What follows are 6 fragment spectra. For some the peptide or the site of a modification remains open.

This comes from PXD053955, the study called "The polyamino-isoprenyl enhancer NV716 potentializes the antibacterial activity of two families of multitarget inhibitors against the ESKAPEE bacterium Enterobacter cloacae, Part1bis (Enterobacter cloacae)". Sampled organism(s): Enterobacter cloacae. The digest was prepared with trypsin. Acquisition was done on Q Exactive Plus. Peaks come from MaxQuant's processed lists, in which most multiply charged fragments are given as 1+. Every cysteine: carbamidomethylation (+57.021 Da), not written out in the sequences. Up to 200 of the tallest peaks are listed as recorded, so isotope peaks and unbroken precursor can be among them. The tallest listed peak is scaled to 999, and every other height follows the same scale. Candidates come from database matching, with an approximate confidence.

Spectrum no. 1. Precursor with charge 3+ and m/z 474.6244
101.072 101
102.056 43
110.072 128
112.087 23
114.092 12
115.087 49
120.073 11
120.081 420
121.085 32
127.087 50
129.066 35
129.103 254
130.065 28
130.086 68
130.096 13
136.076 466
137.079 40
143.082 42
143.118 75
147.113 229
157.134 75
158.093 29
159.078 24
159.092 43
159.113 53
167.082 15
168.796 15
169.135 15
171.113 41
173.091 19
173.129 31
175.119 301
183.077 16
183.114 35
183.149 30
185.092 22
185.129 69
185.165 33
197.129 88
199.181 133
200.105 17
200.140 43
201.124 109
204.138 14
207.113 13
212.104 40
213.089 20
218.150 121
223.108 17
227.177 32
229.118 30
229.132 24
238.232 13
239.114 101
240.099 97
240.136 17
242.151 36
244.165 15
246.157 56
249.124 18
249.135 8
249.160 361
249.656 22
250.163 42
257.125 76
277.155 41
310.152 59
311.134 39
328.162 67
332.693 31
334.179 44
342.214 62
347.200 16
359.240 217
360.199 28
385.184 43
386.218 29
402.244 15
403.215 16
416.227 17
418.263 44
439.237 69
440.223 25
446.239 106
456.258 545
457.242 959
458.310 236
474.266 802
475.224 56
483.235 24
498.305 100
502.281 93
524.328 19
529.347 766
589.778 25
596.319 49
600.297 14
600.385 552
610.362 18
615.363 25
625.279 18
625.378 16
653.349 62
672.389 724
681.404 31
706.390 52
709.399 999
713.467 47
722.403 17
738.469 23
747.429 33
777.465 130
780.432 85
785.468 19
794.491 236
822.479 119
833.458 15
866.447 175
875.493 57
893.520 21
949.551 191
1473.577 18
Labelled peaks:
| m/z | ion |
|---|---|
| 112.087 | R-NH3 immonium |
| 158.093 | y1-NH3 |
| 175.119 | y1 |
| 199.181 | a2 |
| 227.177 | b2 |
| 229.132 | y2-NH3 |
| 242.151 | int. AAV |
| 246.157 | y2 |
| 249.656 | b4++ |
| 342.214 | y3-NH3 |
| 347.200 | y10+++ |
| 359.240 | y3 |
| 458.310 | y4 |
| 483.235 | int. RDPN |
| 498.305 | b4 |
| 529.347 | y5 |
| 600.385 | y6 |
| 681.404 | a6 |
| 709.399 | b6 |
| 713.467 | y7 |
| 794.491 | a7 |
| 822.479 | b7 |
| 893.520 | b8 |
Top hit: LLRDPNIAAVLAR - very strong
Matched intensity: 32% | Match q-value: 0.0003

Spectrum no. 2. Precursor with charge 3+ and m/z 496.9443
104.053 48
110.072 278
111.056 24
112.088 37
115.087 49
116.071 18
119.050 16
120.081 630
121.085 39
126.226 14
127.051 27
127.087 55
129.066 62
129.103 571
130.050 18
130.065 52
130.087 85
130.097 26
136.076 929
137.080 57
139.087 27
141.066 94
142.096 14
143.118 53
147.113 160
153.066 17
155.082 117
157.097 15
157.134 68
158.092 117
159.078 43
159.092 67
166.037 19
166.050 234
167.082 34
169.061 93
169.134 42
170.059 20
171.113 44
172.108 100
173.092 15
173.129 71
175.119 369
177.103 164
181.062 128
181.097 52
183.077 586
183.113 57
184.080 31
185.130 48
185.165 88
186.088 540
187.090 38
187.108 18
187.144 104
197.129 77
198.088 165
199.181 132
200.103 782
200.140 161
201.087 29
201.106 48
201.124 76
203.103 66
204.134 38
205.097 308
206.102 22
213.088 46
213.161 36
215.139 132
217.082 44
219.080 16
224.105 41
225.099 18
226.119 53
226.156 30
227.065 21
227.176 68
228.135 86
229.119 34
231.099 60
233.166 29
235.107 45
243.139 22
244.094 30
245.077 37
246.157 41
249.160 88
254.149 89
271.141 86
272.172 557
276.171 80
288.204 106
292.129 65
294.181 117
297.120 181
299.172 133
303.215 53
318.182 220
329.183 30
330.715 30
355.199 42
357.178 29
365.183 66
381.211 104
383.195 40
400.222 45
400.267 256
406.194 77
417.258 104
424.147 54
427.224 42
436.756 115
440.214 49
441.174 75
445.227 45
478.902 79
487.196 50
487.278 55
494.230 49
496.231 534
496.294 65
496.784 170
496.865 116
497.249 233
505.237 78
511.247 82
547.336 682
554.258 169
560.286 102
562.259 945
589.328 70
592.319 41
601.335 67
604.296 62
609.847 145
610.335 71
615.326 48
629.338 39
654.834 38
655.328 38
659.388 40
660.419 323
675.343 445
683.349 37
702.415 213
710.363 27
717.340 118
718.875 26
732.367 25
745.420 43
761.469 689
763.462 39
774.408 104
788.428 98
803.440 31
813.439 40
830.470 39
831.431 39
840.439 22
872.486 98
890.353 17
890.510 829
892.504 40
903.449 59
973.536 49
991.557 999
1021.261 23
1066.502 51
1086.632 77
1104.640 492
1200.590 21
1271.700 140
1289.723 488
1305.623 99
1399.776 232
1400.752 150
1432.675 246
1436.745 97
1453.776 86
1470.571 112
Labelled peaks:
| m/z | ion |
|---|---|
| 112.088 | R-NH3 immonium |
| 120.081 | F immonium |
| 121.085 | F immonium iso1 |
| 158.092 | y1-NH3 |
| 172.108 | a2 |
| 175.119 | y1 |
| 183.077 | b2-NH3 |
| 184.080 | b2-NH3 iso1 |
| 186.088 | int. AN |
| 187.090 | int. AN iso1 |
| 187.144 | int. LT-CO |
| 197.129 | int. LT-H2O |
| 200.103 | b2 |
| 200.140 | int. NL-CO |
| 201.106 | b2 iso1 |
| 203.103 | int. TE-CO |
| 213.088 | int. TE-H2O |
| 215.139 | int. LT |
| 226.156 | int. KP |
| 228.135 | int. NL |
| 231.099 | int. TE |
| 271.141 | b3 |
| 272.172 | y2 |
| 276.171 | int. FK |
| 299.172 | int. ANL |
| 329.183 | int. NLT |
| 330.715 | y5++ |
| 400.222 | int. ANLT |
| 400.267 | y3 |
| 436.756 | y7-H2O++ |
| 445.227 | int. LTET |
| 487.278 | y8-H2O++ |
| 547.336 | y4 |
| 601.335 | y10-NH3++ |
| 609.847 | y10++ |
| 660.419 | y5 |
| 761.469 | y6 |
| 890.510 | y7 |
| 991.557 | y8 |
| 1086.632 | y9-H2O |
| 1104.640 | y9 |
| 1289.723 | y11 |
| 1399.776 | y12-H2O |
| 1400.752 | y12-NH3 |
Top hit: AQANLTETLFKPR - very strong
Matched intensity: 46% | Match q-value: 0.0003

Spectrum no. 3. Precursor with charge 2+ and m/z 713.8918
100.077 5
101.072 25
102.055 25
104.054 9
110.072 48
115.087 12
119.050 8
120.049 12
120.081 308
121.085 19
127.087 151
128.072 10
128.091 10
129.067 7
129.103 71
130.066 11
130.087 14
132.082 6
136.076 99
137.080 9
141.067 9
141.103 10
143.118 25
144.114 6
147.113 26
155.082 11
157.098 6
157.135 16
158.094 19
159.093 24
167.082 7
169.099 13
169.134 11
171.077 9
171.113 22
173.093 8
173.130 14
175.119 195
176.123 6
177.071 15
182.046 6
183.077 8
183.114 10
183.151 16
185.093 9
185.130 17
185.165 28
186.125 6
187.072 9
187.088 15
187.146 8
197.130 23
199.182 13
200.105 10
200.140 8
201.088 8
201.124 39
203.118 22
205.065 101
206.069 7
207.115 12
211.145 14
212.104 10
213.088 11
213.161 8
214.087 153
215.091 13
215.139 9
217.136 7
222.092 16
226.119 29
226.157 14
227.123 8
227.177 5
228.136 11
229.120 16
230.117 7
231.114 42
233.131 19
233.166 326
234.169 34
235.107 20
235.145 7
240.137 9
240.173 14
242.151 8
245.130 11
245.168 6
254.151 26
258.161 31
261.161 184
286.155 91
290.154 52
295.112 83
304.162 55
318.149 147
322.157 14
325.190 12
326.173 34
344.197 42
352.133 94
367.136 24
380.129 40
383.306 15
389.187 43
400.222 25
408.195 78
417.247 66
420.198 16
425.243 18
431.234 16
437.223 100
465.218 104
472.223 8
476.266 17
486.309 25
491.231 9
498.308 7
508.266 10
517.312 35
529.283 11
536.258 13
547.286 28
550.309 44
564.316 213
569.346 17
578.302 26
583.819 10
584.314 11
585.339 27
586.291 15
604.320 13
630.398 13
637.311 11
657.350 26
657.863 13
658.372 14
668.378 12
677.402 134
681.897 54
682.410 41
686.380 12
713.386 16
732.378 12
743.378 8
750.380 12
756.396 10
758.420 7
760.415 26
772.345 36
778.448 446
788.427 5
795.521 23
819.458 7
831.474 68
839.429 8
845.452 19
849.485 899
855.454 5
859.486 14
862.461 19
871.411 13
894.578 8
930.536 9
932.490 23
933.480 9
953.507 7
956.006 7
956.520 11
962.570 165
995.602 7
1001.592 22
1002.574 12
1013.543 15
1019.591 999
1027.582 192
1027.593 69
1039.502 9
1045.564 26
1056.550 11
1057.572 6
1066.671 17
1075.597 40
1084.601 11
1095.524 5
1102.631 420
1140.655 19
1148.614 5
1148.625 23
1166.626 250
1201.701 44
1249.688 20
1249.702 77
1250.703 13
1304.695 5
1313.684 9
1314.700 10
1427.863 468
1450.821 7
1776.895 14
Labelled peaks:
| m/z | ion |
|---|---|
| 102.055 | E immonium |
| 104.054 | M immonium |
| 120.081 | F immonium |
| 121.085 | F immonium iso1 |
| 143.118 | int. GL-CO |
| 155.082 | int. AT-H2O |
| 157.135 | int. LA-CO |
| 158.094 | y1-NH3 |
| 171.113 | int. GL |
| 173.093 | int. AT |
| 175.119 | y1 |
| 176.123 | y1 iso1 |
| 177.071 | int. M(ox)G-CO |
| 185.130 | int. LA |
| 187.146 | int. TI-CO |
| 197.130 | int. TI-H2O |
| 205.065 | int. M(ox)G |
| 206.069 | int. M(ox)G iso1 |
| 215.139 | int. TI |
| 233.166 | a2 |
| 234.169 | a2 iso1 |
| 242.151 | int. GLA |
| 261.161 | b2 |
| 286.155 | y2-H2O |
| 295.112 | int. FM(ox) |
| 304.162 | y2 |
| 318.149 | int. M(ox)GL |
| 344.197 | b3-CH4SO |
| 352.133 | int. FM(ox)G |
| 389.187 | int. M(ox)GLA |
| 400.222 | y3-NH3 |
| 408.195 | b3 |
| 417.247 | y3 |
| 425.243 | y7++ |
| 437.223 | a4 |
| 465.218 | b4 |
| 547.286 | y4-NH3 |
| 550.309 | a5 |
| 564.316 | y4 |
| 578.302 | b5 |
| 583.819 | y10++ |
| 585.339 | b6-CH4SO |
| 657.350 | y11++ |
| 677.402 | y5 |
| 681.897 | p-CH4SO++ |
| 732.378 | b7-H2O |
| 778.448 | y6 |
| 831.474 | y7-H2O |
| 849.485 | y7 |
| 962.570 | y8 |
| 1019.591 | y9 |
| 1102.631 | y10-CH4SO |
| 1148.625 | y10-H2O |
| 1166.626 | y10 |
| 1249.702 | y11-CH4SO |
| 1250.703 | y11-CH4SO iso1 |
Top hit: IFM(ox)GLATIFLER - very strong
Matched intensity: 66% | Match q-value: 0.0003

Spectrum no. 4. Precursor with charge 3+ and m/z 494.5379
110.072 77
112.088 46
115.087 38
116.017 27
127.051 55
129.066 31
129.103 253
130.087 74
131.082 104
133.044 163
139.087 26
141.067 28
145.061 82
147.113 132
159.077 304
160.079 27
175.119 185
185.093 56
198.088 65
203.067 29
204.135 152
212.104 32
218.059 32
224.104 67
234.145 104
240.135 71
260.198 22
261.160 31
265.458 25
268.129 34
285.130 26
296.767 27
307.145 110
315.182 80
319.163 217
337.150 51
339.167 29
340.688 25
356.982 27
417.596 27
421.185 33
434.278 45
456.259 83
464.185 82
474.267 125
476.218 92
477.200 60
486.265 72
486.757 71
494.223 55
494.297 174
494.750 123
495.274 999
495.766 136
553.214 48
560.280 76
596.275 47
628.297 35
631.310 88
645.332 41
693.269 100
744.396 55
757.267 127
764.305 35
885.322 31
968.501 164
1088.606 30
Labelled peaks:
| m/z | ion |
|---|---|
| 110.072 | H immonium |
| 129.103 | y1-H2O |
| 130.087 | y1-NH3 |
| 147.113 | y1 |
| 203.067 | b2 |
| 234.145 | y2 |
Top hit: SDDNSHSSDTTTSK - weak

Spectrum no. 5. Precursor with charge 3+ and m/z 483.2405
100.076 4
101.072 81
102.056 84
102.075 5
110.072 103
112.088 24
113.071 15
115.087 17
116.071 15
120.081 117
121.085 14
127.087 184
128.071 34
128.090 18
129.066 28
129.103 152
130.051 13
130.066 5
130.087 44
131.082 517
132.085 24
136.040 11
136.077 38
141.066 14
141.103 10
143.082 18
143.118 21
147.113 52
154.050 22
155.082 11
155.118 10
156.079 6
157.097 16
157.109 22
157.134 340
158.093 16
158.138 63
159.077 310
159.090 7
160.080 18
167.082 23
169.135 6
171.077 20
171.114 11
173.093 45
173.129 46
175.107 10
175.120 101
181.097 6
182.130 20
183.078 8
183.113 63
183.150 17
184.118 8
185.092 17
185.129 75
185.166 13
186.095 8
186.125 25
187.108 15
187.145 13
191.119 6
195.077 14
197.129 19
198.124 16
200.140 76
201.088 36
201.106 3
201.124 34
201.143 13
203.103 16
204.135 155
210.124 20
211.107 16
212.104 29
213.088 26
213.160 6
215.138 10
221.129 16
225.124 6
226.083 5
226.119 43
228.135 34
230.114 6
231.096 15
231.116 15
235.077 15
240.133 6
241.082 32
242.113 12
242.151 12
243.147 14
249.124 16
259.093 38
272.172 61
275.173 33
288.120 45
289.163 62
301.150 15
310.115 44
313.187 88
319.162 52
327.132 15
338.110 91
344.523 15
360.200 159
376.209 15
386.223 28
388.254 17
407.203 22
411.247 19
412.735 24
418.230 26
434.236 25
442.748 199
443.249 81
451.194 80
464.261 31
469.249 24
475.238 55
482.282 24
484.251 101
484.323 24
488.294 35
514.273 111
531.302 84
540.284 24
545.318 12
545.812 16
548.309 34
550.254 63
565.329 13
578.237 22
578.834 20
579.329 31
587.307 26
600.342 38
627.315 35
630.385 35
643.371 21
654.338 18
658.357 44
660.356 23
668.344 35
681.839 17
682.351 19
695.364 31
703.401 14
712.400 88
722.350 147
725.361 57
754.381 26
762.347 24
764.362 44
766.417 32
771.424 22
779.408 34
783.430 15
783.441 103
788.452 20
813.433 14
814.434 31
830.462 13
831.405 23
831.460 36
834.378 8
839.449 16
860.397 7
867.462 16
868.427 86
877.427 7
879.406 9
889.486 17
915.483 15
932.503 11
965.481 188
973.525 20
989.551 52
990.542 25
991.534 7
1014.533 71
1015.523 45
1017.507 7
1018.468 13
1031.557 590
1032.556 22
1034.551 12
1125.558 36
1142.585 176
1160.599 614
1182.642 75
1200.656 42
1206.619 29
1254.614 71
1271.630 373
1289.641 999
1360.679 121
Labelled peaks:
| m/z | ion |
|---|---|
| 102.056 | E immonium |
| 110.072 | H immonium |
| 112.088 | R-NH3 immonium |
| 120.081 | F immonium |
| 121.085 | F immonium iso1 |
| 131.082 | a2 |
| 132.085 | a2 iso1 |
| 141.066 | b2-H2O |
| 155.082 | int. TA-H2O |
| 157.109 | y1-H2O |
| 158.093 | y1-NH3 |
| 159.077 | b2 |
| 160.080 | b2 iso1 |
| 173.093 | int. TA |
| 175.120 | y1 |
| 183.078 | int. AE-H2O |
| 201.088 | int. AE |
| 221.129 | int. FT-CO |
| 231.096 | int. EE-CO |
| 231.116 | int. FT-H2O |
| 241.082 | int. EE-H2O |
| 249.124 | int. FT |
| 259.093 | int. EE |
| 272.172 | y2 |
| 288.120 | b3 |
| 411.247 | y3-NH3 |
| 434.236 | y7-NH3++ |
| 442.748 | y7++ |
| 443.249 | y7++ iso1 |
| 548.309 | y4-NH3 |
| 565.329 | y4 |
| 712.400 | y5 |
| 766.417 | y6-NH3 |
| 783.441 | y6 |
| 867.462 | y7-NH3 |
| 1014.533 | y8-NH3 |
| 1031.557 | y8 |
| 1032.556 | y8 iso1 |
| 1142.585 | y9-H2O |
| 1160.599 | y9 |
| 1271.630 | y10-H2O |
| 1289.641 | y10 |
| 1360.679 | y11 |
Top hit: SAEEFTAFHRPR - very strong
Matched intensity: 50% | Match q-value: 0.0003

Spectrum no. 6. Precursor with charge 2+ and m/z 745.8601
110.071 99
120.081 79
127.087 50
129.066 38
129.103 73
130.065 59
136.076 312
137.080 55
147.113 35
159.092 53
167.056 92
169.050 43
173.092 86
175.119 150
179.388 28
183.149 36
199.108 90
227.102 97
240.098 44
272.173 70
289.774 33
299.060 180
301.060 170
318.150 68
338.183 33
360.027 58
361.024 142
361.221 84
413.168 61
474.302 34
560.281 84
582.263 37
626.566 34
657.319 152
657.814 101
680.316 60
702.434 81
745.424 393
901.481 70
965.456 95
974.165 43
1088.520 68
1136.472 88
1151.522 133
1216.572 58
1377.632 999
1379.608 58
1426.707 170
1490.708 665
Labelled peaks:
| m/z | ion |
|---|---|
| 175.119 | y1 |
| 183.149 | a2 |
| 361.221 | y3 |
| 413.168 | int. PEGE |
| 474.302 | y4 |
| 680.316 | y12-H2O++ |
| 965.456 | y8 |
| 1151.522 | y10 |
| 1216.572 | y11-CH4SO |
| 1377.632 | y12 |
| 1490.708 | p |
Top hit: IPEGESM(ox)QELSVR - very strong
Matched intensity: 41% | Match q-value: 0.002